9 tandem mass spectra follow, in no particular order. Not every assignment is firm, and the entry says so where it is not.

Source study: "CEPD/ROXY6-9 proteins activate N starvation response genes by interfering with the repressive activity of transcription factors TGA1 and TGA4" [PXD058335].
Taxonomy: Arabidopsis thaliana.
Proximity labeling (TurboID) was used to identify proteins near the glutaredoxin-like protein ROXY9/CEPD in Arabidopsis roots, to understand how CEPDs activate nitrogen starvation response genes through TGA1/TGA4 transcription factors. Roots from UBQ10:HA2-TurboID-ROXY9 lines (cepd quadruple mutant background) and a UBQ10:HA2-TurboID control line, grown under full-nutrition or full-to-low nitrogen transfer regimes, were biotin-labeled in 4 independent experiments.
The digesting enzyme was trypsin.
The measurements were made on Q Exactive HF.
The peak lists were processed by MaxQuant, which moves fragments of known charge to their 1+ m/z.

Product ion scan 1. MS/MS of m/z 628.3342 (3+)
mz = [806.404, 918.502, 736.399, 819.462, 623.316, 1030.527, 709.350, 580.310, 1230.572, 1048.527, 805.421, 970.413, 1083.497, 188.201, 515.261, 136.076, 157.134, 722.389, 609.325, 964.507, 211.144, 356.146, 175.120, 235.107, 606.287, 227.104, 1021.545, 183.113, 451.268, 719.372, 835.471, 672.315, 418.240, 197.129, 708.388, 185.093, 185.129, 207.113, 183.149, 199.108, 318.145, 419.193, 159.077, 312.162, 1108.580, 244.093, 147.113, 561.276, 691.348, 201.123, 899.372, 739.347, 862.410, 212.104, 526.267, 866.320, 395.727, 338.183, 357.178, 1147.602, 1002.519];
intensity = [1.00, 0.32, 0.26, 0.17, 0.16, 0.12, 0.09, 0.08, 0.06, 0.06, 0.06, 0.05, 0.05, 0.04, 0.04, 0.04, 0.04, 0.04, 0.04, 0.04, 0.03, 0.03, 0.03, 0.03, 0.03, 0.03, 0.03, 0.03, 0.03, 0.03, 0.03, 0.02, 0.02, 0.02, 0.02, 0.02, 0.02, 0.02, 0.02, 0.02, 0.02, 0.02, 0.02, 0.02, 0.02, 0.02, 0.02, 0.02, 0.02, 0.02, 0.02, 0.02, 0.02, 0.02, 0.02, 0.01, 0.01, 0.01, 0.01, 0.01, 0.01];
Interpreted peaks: 806.404 is y6+, 736.399 is b7+, 623.316 is b6+, 1030.527 is y8-H2O+, 709.350 is y5+, 580.310 is y4+, 1048.527 is y8+, 136.076 is imm(Y), 722.389 is y12-H2O++, 964.507 is b9+, 211.144 is b2+, 356.146 is internal PEE, 175.120 is y1+, 606.287 is b6-NH3+, 227.104 is internal PE, 451.268 is y3+, 719.372 is b7-NH3+, 835.471 is b8+, 183.149 is a2+, 199.108 is internal PE-CO, 691.348 is y5-H2O+, 212.104 is internal PN, 338.183 is y2+, 1147.602 is y9+
Shortlist:
#1 IPPNSNLVT(fo)IPEEIYR | 0.90
Mods: formylation on T9 | Theoretical neutral mass: 1881.9836 Da | Error: -1.5 ppm | Cleavages seen: 11 of 15 | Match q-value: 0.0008

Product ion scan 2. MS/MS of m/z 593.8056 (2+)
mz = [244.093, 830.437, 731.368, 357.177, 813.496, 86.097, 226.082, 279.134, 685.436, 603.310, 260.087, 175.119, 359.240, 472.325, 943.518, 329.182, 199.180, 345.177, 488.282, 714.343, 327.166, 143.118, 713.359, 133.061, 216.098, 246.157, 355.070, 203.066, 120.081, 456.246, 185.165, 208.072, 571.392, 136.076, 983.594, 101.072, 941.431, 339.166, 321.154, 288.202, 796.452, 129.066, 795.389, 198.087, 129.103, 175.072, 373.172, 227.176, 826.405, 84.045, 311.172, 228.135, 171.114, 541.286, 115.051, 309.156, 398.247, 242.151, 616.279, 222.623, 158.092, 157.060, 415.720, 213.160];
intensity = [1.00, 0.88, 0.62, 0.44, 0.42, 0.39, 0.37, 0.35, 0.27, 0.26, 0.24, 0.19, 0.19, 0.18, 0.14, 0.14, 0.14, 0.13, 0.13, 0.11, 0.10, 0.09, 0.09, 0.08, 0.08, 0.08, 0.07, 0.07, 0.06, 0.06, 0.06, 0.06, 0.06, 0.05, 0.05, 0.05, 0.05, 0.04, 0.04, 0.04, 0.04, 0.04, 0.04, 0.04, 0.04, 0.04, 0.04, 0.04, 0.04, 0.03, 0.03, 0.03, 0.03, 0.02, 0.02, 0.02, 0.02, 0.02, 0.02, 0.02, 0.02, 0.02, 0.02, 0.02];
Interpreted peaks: 244.093 is b2+, 830.437 is y7+, 731.368 is y6+, 357.177 is b3+, 86.097 is imm(L/I), 226.082 is b2-H2O+, 603.310 is y5+, 175.119 is y1+, 359.240 is y3+, 943.518 is y8+, 329.182 is a3+, 488.282 is y4+, 714.343 is y6-NH3+, 713.359 is y6-H2O+, 216.098 is a2+, 246.157 is y2+, 456.246 is b4+, 185.165 is internal IV-CO, 101.072 is imm(Q), 339.166 is b3-H2O+, 84.045 is imm(E-H2O), 228.135 is internal VQ, 242.151 is internal QI, 158.092 is y1-NH3+, 415.720 is y7++, 213.160 is internal IV
Shortlist:
#1 (fo)-SQIVQDELAR | 0.80
#2 S(fo)QIVQDELAR | 0.10
The doubt is over which residue is modified.

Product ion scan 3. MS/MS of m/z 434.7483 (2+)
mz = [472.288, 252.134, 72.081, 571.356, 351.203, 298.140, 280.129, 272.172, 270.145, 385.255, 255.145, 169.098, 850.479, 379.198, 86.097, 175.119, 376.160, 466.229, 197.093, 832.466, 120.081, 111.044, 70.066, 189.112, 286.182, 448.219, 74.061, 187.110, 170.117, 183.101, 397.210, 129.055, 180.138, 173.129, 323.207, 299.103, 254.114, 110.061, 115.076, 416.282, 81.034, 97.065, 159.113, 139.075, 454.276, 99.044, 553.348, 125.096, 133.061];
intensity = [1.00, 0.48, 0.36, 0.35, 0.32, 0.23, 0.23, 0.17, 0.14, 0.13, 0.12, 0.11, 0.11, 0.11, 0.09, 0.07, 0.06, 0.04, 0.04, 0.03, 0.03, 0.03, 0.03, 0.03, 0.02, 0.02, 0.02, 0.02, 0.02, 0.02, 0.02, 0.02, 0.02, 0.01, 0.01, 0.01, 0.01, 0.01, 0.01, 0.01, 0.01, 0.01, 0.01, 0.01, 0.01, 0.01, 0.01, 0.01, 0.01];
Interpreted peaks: 472.288 is y4+, 385.255 is y3+, 169.098 is a2+, 379.198 is b4-H2O+, 86.097 is imm(L/I), 175.119 is y1+, 466.229 is b5-H2O+, 197.093 is b2+, 70.066 is imm(P), 397.210 is b4+, 454.276 is y4-H2O+
Shortlist:
#1 (fo)-APSLSPIR | 0.55
#2 APS(fo)LSPIR | 0.20
#3 (fo)-APSLSIPR | 0.10
#4 something unlisted | 0.15

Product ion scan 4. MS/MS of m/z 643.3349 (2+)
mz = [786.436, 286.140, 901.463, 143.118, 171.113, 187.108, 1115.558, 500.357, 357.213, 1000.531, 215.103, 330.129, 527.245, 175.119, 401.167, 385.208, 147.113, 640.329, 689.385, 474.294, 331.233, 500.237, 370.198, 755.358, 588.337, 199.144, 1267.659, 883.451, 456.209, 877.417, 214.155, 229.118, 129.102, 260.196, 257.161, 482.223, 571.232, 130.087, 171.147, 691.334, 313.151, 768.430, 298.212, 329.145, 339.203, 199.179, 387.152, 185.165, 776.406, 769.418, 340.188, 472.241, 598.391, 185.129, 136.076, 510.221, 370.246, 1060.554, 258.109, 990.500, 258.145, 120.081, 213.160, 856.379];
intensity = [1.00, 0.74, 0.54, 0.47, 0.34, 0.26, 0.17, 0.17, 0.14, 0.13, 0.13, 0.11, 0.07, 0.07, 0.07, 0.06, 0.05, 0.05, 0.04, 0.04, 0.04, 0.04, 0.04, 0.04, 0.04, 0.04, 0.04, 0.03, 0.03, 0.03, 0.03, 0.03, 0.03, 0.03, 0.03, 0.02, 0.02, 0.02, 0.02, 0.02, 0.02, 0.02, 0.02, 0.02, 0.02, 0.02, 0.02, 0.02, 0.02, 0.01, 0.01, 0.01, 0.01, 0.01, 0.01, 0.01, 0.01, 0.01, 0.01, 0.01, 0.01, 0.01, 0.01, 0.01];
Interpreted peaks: 786.436 is y7+, 286.140 is b3+, 901.463 is y8+, 143.118 is a2+, 171.113 is b2+, 187.108 is internal DV-CO, 1115.558 is y10+, 357.213 is a4+, 1000.531 is y9+, 215.103 is internal DV, 330.129 is internal DVD, 527.245 is internal PTNE(me)A, 385.208 is b4+, 147.113 is y1+, 640.329 is internal PTNE(me)AL, 689.385 is y6+, 474.294 is y4+, 331.233 is y3+, 500.237 is b5+, 588.337 is y5+, 883.451 is y8-H2O+, 456.209 is internal PTNE(me), 229.118 is internal LD, 129.102 is y1-H2O+, 260.196 is y2+, 482.223 is b5-H2O+, 130.087 is y1-NH3+, 313.151 is internal PTN, 768.430 is y7-H2O+, 329.145 is internal NE(me)A, 472.241 is a5+, 185.129 is internal AL, 258.109 is internal NE(me), 258.145 is a3+
Shortlist:
#1 GLDVDPTNE(me)ALK | 0.90
Mods: methylation on E9 | Theoretical neutral mass: 1284.6561 Da | Error: -0.7 ppm | Cleavages seen: 10 of 11 | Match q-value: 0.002

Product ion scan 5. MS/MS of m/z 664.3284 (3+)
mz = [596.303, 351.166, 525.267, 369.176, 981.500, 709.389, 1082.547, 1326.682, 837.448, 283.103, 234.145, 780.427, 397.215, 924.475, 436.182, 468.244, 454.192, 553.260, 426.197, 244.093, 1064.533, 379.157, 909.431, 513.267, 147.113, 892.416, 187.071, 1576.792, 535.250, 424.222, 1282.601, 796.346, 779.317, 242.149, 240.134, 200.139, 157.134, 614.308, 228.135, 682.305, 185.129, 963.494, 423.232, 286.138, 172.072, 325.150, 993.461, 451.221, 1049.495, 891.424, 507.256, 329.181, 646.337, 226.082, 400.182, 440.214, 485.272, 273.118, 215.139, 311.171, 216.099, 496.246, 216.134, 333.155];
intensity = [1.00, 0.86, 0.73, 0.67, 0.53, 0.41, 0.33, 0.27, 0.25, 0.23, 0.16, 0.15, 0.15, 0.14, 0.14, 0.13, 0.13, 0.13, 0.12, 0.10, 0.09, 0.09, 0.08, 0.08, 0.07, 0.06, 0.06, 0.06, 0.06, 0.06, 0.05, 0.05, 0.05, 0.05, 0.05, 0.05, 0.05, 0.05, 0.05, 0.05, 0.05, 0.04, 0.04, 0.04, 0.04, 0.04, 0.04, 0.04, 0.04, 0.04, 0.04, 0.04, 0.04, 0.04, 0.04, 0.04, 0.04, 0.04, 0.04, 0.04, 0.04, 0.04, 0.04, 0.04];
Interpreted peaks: 596.303 is y6+, 525.267 is y5+, 981.500 is y11+, 709.389 is y7+, 1082.547 is y12+, 837.448 is y9+, 234.145 is y2+, 780.427 is y8+, 924.475 is y10+, 436.182 is b5-H2O+, 468.244 is y4+, 454.192 is b5+, 553.260 is b6+, 426.197 is a5+, 244.093 is internal EN, 1064.533 is y12-H2O+, 379.157 is b4-H2O+, 909.431 is b9+, 147.113 is y1+, 892.416 is b9-NH3+, 1576.792 is y17-H2O+, 535.250 is b6-H2O+, 1282.601 is b14+, 796.346 is b8+, 779.317 is b8-NH3+, 242.149 is internal GAI, 200.139 is internal NL-CO, 157.134 is internal AI-CO, 228.135 is internal NL, 682.305 is b7+, 185.129 is internal AI, 963.494 is y11-H2O+, 286.138 is internal GVE, 325.150 is internal D(-h2o)GIG, 993.461 is b10-NH3+, 451.221 is y4-NH3+, 1049.495 is b11-H2O+, 891.424 is b9-H2O+, 507.256 is y5-H2O+, 329.181 is internal NLT, 646.337 is y14-H2O++, 226.082 is internal EN-H2O, 400.182 is internal GVEN, 273.118 is internal GSGA, 215.139 is internal LT, 311.171 is internal NLT-H2O, 216.099 is internal SGA, 216.134 is y2-H2O+
Shortlist:
#1 ED(-h2o)GIGVENLTGSGAIAGAYSK | 0.75
#2 E(-h2o)DGIGVENLTGSGAIAGAYSK | 0.15
The doubt is over which residue is modified.

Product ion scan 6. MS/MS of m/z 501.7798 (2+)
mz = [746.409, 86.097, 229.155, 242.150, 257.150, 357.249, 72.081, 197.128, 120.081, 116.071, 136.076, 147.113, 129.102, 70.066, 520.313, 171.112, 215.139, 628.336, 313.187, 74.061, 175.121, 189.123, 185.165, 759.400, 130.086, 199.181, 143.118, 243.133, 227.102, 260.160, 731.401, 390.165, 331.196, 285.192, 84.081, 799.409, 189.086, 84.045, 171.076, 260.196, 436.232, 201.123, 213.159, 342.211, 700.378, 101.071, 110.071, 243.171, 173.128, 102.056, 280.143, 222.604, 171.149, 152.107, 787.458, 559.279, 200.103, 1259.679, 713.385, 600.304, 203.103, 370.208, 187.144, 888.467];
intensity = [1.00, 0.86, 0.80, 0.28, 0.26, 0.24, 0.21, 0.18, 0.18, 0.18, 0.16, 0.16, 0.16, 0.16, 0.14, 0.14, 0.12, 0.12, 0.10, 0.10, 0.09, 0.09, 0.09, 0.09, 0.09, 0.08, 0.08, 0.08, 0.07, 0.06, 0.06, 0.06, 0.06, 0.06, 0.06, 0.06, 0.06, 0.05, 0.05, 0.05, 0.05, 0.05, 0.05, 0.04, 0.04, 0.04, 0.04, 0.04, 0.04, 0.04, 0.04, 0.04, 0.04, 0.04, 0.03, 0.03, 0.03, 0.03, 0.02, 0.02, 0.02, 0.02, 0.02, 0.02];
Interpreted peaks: 746.409 is y6+, 86.097 is imm(L/I), 229.155 is a2+, 257.150 is b2+, 357.249 is y3+, 136.076 is imm(Y), 147.113 is y1+, 129.102 is y1-H2O+, 70.066 is imm(P), 520.313 is y4+, 130.086 is y1-NH3+, 227.102 is internal PE, 390.165 is internal PEY, 84.081 is imm(K-NH3), 84.045 is imm(E-H2O), 260.196 is y2+, 436.232 is y7-H2O++, 243.171 is y2-NH3+, 102.056 is imm(E), 600.304 is internal PEYPL
Shortlist:
#1 LE(me)PEYPLK | 0.90
Mods: methylation on E2 | Theoretical neutral mass: 1001.5433 Da | Error: +1.7 ppm | Cleavages seen: 5 of 7 | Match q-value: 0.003

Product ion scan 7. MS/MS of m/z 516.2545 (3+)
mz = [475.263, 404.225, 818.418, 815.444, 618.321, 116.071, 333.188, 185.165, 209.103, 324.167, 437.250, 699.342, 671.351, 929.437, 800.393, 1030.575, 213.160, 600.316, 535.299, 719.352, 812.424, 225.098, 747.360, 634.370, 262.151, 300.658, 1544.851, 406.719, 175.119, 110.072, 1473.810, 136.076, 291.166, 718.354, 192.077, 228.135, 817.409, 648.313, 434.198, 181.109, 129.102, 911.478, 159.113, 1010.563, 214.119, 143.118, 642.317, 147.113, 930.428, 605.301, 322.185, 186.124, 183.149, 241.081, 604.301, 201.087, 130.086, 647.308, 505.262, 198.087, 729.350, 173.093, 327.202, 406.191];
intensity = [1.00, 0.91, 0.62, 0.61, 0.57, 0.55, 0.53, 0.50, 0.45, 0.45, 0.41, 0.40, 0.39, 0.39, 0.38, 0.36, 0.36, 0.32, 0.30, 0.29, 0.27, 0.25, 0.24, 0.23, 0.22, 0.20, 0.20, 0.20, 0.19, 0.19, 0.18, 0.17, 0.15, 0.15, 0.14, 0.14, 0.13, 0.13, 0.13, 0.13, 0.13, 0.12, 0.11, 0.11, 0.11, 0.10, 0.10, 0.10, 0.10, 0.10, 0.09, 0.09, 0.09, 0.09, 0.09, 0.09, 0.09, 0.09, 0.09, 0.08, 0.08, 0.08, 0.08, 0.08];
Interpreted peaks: 475.263 is y5+, 404.225 is y4+, 618.321 is y6+, 333.188 is y3+, 185.165 is internal VI-CO, 324.167 is b3+, 437.250 is b4+, 671.351 is b6+, 929.437 is b8+, 800.393 is b7+, 213.160 is internal VI, 600.316 is b5+, 225.098 is b2+, 747.360 is y7+, 300.658 is b5++, 175.119 is y1+, 110.072 is imm(H), 136.076 is imm(Y), 201.087 is internal AE, 729.350 is y7-H2O+, 173.093 is internal AE-CO
Shortlist:
#1 SHVIYAEEE(me)AAGTR | 0.90
Mods: methylation on E9 | Theoretical neutral mass: 1545.7423 Da | Error: -0.4 ppm | Cleavages seen: 11 of 13 | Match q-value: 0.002

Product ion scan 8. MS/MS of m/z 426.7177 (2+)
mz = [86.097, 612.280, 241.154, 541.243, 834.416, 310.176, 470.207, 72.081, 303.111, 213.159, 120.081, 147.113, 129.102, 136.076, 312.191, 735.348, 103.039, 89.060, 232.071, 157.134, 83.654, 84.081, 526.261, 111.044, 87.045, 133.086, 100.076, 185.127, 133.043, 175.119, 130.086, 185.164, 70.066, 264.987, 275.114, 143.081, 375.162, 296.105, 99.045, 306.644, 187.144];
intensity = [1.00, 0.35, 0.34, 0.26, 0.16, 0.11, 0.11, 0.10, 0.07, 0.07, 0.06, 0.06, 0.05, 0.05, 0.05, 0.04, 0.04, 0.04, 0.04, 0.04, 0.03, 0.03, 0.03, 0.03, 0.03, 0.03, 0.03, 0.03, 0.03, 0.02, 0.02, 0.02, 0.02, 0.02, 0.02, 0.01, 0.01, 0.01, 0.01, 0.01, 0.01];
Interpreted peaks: 86.097 is imm(L/I), 612.280 is y5+, 241.154 is b2+, 541.243 is y4+, 310.176 is y2+, 470.207 is y3+, 72.081 is imm(V), 303.111 is internal AAC(cam), 213.159 is a2+, 147.113 is y1+, 129.102 is y1-H2O+, 136.076 is imm(Y), 312.191 is b3+, 157.134 is internal LA-CO, 84.081 is imm(K-NH3), 100.076 is a1+, 185.127 is internal LA, 133.043 is imm(C(cam)), 130.086 is y1-NH3+, 143.081 is internal AA, 306.644 is y5++
Shortlist:
#1 (fo)-VLAAC(cam)YK | 0.75
#2 something unlisted | 0.25

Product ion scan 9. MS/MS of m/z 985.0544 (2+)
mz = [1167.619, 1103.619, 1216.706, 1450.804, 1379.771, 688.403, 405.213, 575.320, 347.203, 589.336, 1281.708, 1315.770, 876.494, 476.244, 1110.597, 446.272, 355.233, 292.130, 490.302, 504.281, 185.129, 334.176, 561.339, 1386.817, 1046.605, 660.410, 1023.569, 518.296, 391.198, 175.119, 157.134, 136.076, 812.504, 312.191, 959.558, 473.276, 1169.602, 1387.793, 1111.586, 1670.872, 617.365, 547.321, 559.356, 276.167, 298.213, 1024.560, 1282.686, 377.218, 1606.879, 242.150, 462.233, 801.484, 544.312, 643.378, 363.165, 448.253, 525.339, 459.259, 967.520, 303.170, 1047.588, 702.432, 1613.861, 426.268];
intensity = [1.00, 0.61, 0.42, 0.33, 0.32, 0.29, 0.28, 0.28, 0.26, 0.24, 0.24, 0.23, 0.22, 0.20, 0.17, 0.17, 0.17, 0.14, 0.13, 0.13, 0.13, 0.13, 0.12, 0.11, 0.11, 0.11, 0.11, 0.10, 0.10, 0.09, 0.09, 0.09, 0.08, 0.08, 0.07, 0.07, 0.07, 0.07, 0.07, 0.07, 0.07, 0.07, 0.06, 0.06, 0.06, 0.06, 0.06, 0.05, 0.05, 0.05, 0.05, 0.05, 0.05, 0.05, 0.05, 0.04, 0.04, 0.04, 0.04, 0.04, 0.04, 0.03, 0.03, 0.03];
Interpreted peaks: 1167.619 is y11+, 1103.619 is y11-CH4SO+, 1216.706 is y12-CH4SO+, 1450.804 is y14+, 1379.771 is y13+, 688.403 is b7+, 405.213 is internal LGYA, 347.203 is y3+, 589.336 is b6+, 1315.770 is y13-CH4SO+, 876.494 is y8+, 1110.597 is y10+, 446.272 is y4+, 355.233 is b4+, 292.130 is internal GYA, 490.302 is a5+, 185.129 is b2+, 334.176 is internal LGY, 561.339 is a6+, 1386.817 is y14-CH4SO+, 1046.605 is y10-CH4SO+, 660.410 is a7+, 1023.569 is y9+, 518.296 is b5+, 391.198 is internal GYAV, 175.119 is y1+, 157.134 is a2+, 136.076 is imm(Y), 473.276 is internal M(ox)LLV, 559.356 is y5+, 276.167 is y2+, 298.213 is b3+, 801.484 is b8+, 1613.861 is y15+
Shortlist:
#1 AILGYAVLGSFGM(ox)LLVATR with an M+1 precursor | 0.99
Mods: oxidation on M13 | Theoretical neutral mass: 1967.0914 Da | Cleavages seen: 15 of 18 | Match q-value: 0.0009